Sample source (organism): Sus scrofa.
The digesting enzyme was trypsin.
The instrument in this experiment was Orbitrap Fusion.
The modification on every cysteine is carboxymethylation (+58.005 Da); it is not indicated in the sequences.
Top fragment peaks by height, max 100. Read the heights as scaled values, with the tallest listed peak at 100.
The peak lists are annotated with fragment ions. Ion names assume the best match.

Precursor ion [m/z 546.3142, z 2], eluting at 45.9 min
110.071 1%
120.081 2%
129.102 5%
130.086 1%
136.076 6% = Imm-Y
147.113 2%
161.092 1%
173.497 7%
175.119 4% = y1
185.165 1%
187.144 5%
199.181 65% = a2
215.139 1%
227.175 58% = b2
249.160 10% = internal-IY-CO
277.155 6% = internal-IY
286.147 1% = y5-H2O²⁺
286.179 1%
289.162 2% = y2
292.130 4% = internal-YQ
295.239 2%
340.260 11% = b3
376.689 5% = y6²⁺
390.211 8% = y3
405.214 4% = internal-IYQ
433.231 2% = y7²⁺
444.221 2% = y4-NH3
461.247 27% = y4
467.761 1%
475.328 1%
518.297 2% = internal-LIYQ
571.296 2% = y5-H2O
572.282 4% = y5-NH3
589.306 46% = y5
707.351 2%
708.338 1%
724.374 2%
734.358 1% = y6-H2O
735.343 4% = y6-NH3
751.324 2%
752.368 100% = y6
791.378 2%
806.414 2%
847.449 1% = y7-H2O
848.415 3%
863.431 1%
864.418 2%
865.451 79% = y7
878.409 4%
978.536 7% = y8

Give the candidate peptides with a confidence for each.
LLIYQATNR
Reliability: 99%
Competing matches: none close

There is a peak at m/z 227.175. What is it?
m/z 227.175 = b2; the first 2 residues (LL), charge 1+.

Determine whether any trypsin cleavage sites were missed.
Count: 0.